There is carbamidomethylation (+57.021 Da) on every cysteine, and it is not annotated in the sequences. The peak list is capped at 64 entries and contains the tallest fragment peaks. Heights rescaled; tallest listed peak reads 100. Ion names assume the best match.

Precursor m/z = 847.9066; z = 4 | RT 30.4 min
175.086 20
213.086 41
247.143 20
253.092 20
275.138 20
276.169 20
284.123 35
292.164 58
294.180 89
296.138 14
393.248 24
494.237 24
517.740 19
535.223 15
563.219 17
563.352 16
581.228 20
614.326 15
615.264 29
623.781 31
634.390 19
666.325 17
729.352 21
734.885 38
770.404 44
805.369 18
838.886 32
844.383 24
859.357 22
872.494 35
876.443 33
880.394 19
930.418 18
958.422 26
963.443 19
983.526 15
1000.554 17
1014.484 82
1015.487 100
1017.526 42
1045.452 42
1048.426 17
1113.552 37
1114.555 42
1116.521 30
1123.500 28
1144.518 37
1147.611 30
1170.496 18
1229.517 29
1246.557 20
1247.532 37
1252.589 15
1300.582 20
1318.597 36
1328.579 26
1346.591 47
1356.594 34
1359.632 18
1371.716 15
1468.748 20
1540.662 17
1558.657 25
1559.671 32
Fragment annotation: 294.180 y2 | 393.248 y3 | 563.352 y5 | 634.390 y6 | 872.494 y8 | 1000.554 y9 | 1147.611 y10 | 1371.716 y12 | 734.885 y13++ | 770.404 y14++ | 876.443 y16++ | 292.164 b2 | 494.237 b3 | 276.169 y2-H2O | 983.526 y9-NH3 | 275.138 b2-NH3 | 1318.597 b24-H2O++ | 284.123 internal-PDA
Ranked matches:
1) YKW[Oxidation]SVSGDREDAAGVPDAPSHFQHTAGLVFK | 35%
Measured neutral mass: 3387.597 Da

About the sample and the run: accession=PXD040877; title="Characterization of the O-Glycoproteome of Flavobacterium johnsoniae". Biological source: Flavobacterium johnsoniae UW101. Conditions of this sample: strain: UW101; material: soluble fraction; extract: SDS-PAGE gel bands, trypsin digest. The proteins underwent trypsin digestion. Instrument of acquisition: Orbitrap Fusion Lumos.